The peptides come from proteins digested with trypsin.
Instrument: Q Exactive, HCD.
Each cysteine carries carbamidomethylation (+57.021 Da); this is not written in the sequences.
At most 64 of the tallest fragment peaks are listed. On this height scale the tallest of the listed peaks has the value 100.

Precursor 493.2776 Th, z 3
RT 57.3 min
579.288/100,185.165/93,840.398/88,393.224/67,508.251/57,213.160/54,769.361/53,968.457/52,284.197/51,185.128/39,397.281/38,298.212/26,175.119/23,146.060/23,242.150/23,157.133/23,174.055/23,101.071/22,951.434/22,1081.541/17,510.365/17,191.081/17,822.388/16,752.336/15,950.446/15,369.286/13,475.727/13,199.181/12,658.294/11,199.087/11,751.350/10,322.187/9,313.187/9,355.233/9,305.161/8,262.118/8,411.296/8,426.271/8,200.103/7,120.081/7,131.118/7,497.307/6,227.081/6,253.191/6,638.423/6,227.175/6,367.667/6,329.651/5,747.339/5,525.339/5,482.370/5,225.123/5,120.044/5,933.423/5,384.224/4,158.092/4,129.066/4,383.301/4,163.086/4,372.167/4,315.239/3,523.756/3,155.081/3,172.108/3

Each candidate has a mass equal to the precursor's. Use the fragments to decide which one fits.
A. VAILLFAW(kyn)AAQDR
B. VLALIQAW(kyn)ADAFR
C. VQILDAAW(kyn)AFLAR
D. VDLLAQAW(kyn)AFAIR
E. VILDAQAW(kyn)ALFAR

Answer: B
b and y ions matched to peaks: 6 for A, 14 for B, 1 for C, 1 for D and 3 for E.

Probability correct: 0.90
Assignments: 101.07 imm(Q), 120.08 imm(F), 157.13 int LA-CO, 158.09 y_1-NH3+, 172.11 int QA-CO, 175.12 y_1+, 185.13 int LA, 185.17 a_2+, 199.18 int LI-CO, 200.10 int QA, 213.16 b_2+, 227.18 int LI, 242.15 int IQ, 262.12 int AW(kyn), 284.20 b_3+, 298.21 int LAL, 305.16 y_2-NH3+, 313.19 int IQA, 322.19 y_2+, 355.23 int LIQ, 369.29 a_4+, 393.22 y_3+, 397.28 b_4+, 411.30 int LALI, 426.27 int ALIQ, 475.73 y_8-H2O++, 482.37 a_5+, 508.25 y_4+, 510.37 b_5+, 579.29 y_5+, 638.42 b_6+, 751.35 y_6-H2O+, 752.34 y_6-NH3+, 769.36 y_6+, 822.39 y_7-H2O+, 840.40 y_7+, 950.45 y_8-H2O+, 951.43 y_8-NH3+, 968.46 y_8+, 1081.54 y_9+